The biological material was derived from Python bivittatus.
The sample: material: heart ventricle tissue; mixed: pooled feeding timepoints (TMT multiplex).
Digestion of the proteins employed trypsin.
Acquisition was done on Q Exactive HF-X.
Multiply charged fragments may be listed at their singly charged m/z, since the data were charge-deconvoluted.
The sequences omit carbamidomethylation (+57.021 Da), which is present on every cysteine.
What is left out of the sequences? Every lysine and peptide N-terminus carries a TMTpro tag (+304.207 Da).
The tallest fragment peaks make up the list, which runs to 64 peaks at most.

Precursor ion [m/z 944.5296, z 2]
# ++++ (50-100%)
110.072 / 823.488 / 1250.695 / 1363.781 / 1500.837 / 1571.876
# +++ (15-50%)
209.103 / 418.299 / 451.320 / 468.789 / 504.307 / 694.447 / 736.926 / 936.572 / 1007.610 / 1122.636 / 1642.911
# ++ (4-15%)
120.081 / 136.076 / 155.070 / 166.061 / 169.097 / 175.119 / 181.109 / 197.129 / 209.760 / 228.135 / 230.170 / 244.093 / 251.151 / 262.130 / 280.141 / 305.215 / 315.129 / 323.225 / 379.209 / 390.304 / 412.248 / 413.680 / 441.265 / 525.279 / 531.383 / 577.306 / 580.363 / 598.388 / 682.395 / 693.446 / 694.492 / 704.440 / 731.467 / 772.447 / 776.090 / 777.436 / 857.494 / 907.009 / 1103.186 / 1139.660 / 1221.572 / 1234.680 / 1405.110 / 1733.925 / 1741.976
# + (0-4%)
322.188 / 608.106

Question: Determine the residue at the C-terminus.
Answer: Alanine, written A.

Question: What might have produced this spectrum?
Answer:
1. LLYELADQLHAAVGA - near certain

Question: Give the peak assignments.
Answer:
H immonium 110.072
Y immonium 136.076
int. HA-28 181.109
int. HA 209.103
y3-18 228.135
int. DQ 244.093
int. LH 251.151
int. HAA 280.141
cleaved tag 305.215
int. ADQ 315.129
int. LHA 322.188
int. QLH 379.209
a1 390.304
b1 418.299
y6 525.279
b2 531.383
b3 694.447
b11-18^2+ 777.436
b4 823.488
b5 936.572
b6 1007.610
b7 1122.636
b8 1250.695
b9 1363.781
b10 1500.837
b11 1571.876
b12 1642.911
b13 1741.976